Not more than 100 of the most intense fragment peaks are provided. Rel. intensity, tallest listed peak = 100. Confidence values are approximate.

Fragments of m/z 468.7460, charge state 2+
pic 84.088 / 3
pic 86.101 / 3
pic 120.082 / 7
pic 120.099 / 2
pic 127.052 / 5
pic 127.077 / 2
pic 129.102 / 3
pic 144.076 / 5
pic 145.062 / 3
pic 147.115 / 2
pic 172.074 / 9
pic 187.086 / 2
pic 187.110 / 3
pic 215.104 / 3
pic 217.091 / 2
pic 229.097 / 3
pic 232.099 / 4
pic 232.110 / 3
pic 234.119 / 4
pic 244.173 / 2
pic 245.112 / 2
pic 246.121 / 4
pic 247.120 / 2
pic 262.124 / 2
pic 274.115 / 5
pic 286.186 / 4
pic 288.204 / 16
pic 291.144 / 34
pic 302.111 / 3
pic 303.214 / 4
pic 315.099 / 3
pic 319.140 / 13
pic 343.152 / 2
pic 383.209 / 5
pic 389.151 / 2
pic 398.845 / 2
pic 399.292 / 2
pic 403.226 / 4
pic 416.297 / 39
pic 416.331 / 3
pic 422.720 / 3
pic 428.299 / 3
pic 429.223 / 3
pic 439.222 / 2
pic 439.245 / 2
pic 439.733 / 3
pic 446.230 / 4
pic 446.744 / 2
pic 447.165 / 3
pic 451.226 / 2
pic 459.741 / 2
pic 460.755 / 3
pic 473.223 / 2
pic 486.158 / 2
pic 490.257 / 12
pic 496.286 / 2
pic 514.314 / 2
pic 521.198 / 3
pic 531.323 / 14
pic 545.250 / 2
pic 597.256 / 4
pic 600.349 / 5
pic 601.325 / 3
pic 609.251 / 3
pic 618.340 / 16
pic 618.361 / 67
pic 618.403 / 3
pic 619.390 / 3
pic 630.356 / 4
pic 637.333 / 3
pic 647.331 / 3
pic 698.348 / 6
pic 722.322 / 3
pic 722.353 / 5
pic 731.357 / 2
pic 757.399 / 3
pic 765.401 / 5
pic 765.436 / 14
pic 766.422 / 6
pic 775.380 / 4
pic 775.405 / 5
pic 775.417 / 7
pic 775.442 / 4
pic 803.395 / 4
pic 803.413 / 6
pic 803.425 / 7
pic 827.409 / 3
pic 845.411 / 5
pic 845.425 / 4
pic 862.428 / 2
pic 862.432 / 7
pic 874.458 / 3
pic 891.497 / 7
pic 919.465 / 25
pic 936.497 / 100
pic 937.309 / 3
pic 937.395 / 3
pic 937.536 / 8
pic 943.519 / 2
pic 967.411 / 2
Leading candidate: (+57.02)-NFSDIRK 70%
What each peak is:
y1 147.12
y2 303.21
y3 416.30
y4 531.32
y5 618.36
y6 765.44
y6++ 383.21
b1 172.07
b2 319.14
b4 521.20
y1-H2O 129.10
y2-NH3 286.19
y5-H2O 600.35
y5-NH3 601.33
b2-NH3 302.11
b3-NH3 389.15
a1 144.08
a2 291.14
precursor-H2O++ 459.74
F immonium 120.08

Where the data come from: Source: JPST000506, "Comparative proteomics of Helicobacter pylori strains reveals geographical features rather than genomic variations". Experimental condition: organism: Helicobacter pylori. The sample was digested using trypsin.